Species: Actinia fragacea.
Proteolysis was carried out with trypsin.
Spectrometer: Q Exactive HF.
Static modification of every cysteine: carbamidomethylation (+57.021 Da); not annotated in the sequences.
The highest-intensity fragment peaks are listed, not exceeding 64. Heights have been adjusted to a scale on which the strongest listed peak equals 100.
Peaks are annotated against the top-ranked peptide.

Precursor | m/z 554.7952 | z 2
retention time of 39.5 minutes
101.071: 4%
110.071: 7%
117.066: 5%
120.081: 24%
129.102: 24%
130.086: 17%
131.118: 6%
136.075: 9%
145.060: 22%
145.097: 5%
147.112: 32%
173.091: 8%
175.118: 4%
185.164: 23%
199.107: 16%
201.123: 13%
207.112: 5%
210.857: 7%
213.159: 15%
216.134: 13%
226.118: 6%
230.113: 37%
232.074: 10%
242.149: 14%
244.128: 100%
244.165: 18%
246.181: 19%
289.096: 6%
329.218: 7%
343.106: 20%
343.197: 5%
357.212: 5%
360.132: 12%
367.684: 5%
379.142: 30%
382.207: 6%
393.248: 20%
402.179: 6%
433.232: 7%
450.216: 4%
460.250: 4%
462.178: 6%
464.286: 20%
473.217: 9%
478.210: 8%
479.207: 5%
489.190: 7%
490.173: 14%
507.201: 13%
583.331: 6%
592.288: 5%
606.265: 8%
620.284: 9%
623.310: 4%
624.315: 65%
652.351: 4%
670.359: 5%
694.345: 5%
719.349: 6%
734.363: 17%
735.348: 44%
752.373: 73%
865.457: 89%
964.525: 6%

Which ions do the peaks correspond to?
y1 +K	147.11
y2 +V	246.18
y3 +F	393.25
y4 +A	464.29
y5 +C	624.32
y6 +Q	752.37
y7 +I	865.46
y7^2	433.23
y8 +V	964.53
b2 +SG	145.06
b3 +V	244.13
b4 +I	357.21
y1-H2O	129.10
y1-NH3	130.09
y6-NH3	735.35
b3-H2O	226.12
a2	117.07
a3	216.13
a4	329.22
VI-CO internal	185.16
VI internal	213.16
CA internal	232.07
IQ internal	242.15
QC internal	289.10
QCA internal	360.13
CAF internal	379.14
IQC internal	402.18
IQCA internal	473.22
CAFV internal	478.21
QCAF internal	507.20
Q immonium	101.07
F immonium	120.08

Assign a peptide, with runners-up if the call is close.
SGVIQCAFVK [99%]

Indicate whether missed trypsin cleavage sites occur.
No missed sites.